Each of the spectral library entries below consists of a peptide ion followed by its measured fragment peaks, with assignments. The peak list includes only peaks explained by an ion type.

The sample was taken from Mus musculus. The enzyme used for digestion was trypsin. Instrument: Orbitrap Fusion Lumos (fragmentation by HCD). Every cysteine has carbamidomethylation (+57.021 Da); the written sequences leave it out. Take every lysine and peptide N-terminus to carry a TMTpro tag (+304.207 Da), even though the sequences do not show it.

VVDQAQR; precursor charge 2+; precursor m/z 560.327
817.4746 ... 18 = b5+
789.4798 ... 3 = a5+
746.4366 ... 18 = b4+
718.4429 ... 3 = a4+
716.3689 ... 18 = y6+
618.3793 ... 49 = b3+
617.3004 ... 5 = y5+
600.2727 ... 4 = y5-NH3+
503.3518 ... 14 = b2+
502.2738 ... 100 = y4+
485.2474 ... 6 = y4-NH3+
484.2632 ... 8 = y4-H2O+
404.2829 ... 28 = b1+
376.2880 ... 8 = a1+
374.2144 ... 5 = y3+
357.1881 ... 5 = y3-NH3+
343.1610 ... 3 = VDQ internal
305.2143 ... 4 = whole tag
303.1777 ... 2 = y2+
286.1512 ... 10 = y2-NH3+
175.1190 ... 40 = y1+
158.0923 ... 7 = y1-NH3+
112.0868 ... 4 = immonium R-NH3
101.0708 ... 5 = immonium Q
P(correct): 99%

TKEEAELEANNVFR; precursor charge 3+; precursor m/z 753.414
1420.6583 ... 32 = y12+
1291.6252 ... 44 = y11+
1162.5840 ... 97 = y10+
1091.5422 ... 46 = y9+
969.0173 ... 14 = b12++
962.5076 ... 71 = y8+
926.9888 ... 47 = y13++
919.4910 ... 44 = b11++
862.4737 ... 45 = b10++
849.4175 ... 44 = y7+
805.4540 ... 25 = b9++
769.9309 ... 79 = b8++
747.4094 ... 28 = precursor-H2O+++
720.3790 ... 100 = y6+
705.4073 ... 62 = b7++
649.3420 ... 12 = y5+
648.8682 ... 77 = b6++
584.3451 ... 30 = b5++
548.8314 ... 61 = b4++
535.2993 ... 21 = y4+
484.3082 ... 26 = b3++
421.2539 ... 15 = y3+
419.7863 ... 26 = b2++
406.2616 ... 38 = b1+
322.1877 ... 23 = y2+
305.2140 ... 42 = whole tag
305.1600 ... 19 = y2-NH3+
175.1190 ... 77 = y1+
158.0926 ... 11 = y1-NH3+
120.0806 ... 10 = immonium F
P(correct): 99%

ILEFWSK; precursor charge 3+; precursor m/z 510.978
807.4941 ... 35 = b4+
779.4989 ... 8 = a4+
724.4331 ... 11 = y3+
660.4266 ... 79 = b3+
632.4300 ... 8 = a3+
538.3530 ... 86 = y2+
531.3846 ... 24 = b2+
520.3418 ... 3 = y2-H2O+
503.3865 ... 3 = a2+
451.3211 ... 37 = y1+
418.2991 ... 40 = b1+
390.3040 ... 13 = a1+
354.2072 ... 7 = y3-NH3++
334.1560 ... 3 = FW internal
305.2155 ... 15 = whole tag
243.1337 ... 2 = LE internal
159.0918 ... 100 = immonium W
120.0809 ... 49 = immonium F
102.0551 ... 5 = immonium E
P(correct): 95%

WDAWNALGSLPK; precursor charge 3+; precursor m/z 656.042
1288.6490 ... 4 = b9-H2O+ M+1
1287.6460 ... 4 = b9-H2O+
1161.6021 ... 2 = b7+
1048.5195 ... 16 = b6+
1020.5219 ... 1 = a6+
977.4827 ... 13 = b5+
918.5939 ... 1 = y6+
863.4395 ... 20 = b4+
835.4442 ... 4 = a4+
805.5127 ... 8 = y5+
787.5040 ... 1 = y5-H2O+
748.4920 ... 2 = y4+
677.3594 ... 57 = b3+
661.4594 ... 3 = y3+
649.3646 ... 2 = a3+
606.3223 ... 16 = b2+
548.3740 ... 100 = y2+
530.3622 ... 1 = y2-H2O+
491.2949 ... 5 = b1+
463.3004 ... 1 = a1+
451.3208 ... 16 = y1+
372.1671 ... 2 = AWN internal
305.2148 ... 5 = whole tag
301.1301 ... 11 = WN internal
299.1724 ... 1 = NAL internal
274.6906 ... 13 = y2++
258.1454 ... 2 = LGS internal
258.1240 ... 1 = AW internal
240.1348 ... 4 = LGS-H2O internal
186.0876 ... 3 = NA internal
185.1288 ... 2 = AL internal
171.1130 ... 1 = LG internal
159.0919 ... 23 = immonium W
158.0926 ... 3 = NA-CO internal
157.1338 ... 2 = AL-CO internal
P(correct): 99%

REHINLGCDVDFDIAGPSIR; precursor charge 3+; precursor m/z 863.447
1748.8418 ... 6 = y16+
1634.7886 ... 7 = y15+
1521.6987 ... 20 = y14+
1464.6786 ... 5 = y13+
1304.6545 ... 9 = y12+
1189.6237 ... 35 = y11+
1090.5531 ... 33 = y10+
975.5272 ... 63 = y9+
954.5467 ... 7 = b5+
938.4531 ... 40 = b13++
929.9402 ... 6 = b13-NH3++
880.9464 ... 4 = b12++
857.7747 ... 4 = precursor-NH3+++
828.4584 ... 26 = y8+
807.4063 ... 34 = b11++
749.8911 ... 5 = b10++
727.4179 ... 6 = b3+
713.4316 ... 100 = y7+
710.3915 ... 12 = b3-NH3+
700.3580 ... 61 = b9++
699.4229 ... 4 = a3+
691.8438 ... 10 = b9-NH3++
642.8441 ... 5 = b8++
600.3469 ... 33 = y6+
590.3594 ... 4 = b2+
583.3185 ... 7 = y6-NH3+
573.3324 ... 8 = b2-NH3+
562.8290 ... 10 = b7++
534.3196 ... 10 = b6++
529.3091 ... 25 = y5+
512.2825 ... 23 = y5-NH3+
477.7763 ... 35 = b5++
472.2892 ... 12 = y4+
469.2630 ... 17 = b5-NH3++
461.3158 ... 5 = b1+
455.2627 ... 18 = y4-NH3+
420.7538 ... 6 = b4++
412.2407 ... 5 = b4-NH3++
398.2427 ... 6 = INLG internal
378.1295 ... 7 = DFD internal
364.2118 ... 13 = b3++
355.6988 ... 22 = b3-NH3++
333.0864 ... 5 = GCD internal
305.2149 ... 11 = whole tag
288.2029 ... 6 = y2+
276.0652 ... 5 = CD internal
271.1769 ... 7 = y2-NH3+
242.1136 ... 6 = GPS internal
224.1027 ... 5 = GPS-H2O internal
185.0919 ... 5 = PS internal
175.1191 ... 40 = y1+
167.0812 ... 5 = PS-H2O internal
158.0918 ... 5 = y1-NH3+
120.0811 ... 7 = immonium F
110.0714 ... 19 = immonium H
P(correct): 99%